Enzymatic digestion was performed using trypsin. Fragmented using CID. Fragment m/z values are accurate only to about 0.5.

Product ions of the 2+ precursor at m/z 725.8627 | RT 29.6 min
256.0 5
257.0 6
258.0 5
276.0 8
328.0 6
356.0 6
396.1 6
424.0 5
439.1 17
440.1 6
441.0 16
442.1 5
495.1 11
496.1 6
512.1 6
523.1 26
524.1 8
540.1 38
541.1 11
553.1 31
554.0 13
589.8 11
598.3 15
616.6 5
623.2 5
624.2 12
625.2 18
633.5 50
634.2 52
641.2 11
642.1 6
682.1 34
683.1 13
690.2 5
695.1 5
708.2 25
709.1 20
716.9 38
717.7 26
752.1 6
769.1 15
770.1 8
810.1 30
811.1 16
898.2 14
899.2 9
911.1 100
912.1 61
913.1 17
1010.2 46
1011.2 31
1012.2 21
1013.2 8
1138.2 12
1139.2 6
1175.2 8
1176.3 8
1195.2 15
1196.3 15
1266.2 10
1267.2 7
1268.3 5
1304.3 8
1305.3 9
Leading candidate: ALAGQVTQENYEK, probability 99%
Elemental formula: C62H99N17O23 | Mass error: +0.6 ppm | Share of listed intensity explained: 73% | Precursor neutral mass: 1449.711 Da | Order not fixed by the main ion series: none
Marked peaks: {"b3": 256.0, "y2": 276.0, "b5-NH3": 424.0, "y3": 439.1, "y3 iso1": 440.1, "b5": 441.0, "b5 iso1": 442.1, "a6": 512.1, "b6-NH3": 523.1, "b6-NH3 iso1": 524.1, "b6": 540.1, "b6 iso1": 541.1, "y4": 553.1, "y4 iso1": 554.0, "y10^2+": 598.3, "b7-H2O": 623.2, "b7-NH3": 624.2, "y11^2+": 634.2, "b7": 641.2, "b7 iso1": 642.1, "y5": 682.1, "y5 iso1": 683.1, "y12^2+": 690.2, "precursor-H2O^2+": 716.9, "b8-NH3": 752.1, "b8": 769.1, "b8 iso1": 770.1, "y6": 810.1, "y6 iso1": 811.1, "b9": 898.2, "b9 iso1": 899.2, "y7": 911.1, "y7 iso1": 912.1, "y8": 1010.2, "y8 iso1": 1011.2, "y9": 1138.2, "y9 iso1": 1139.2, "b11": 1175.2, "y10": 1195.2, "y11": 1266.2, "y11 iso1": 1267.2, "b12": 1304.3}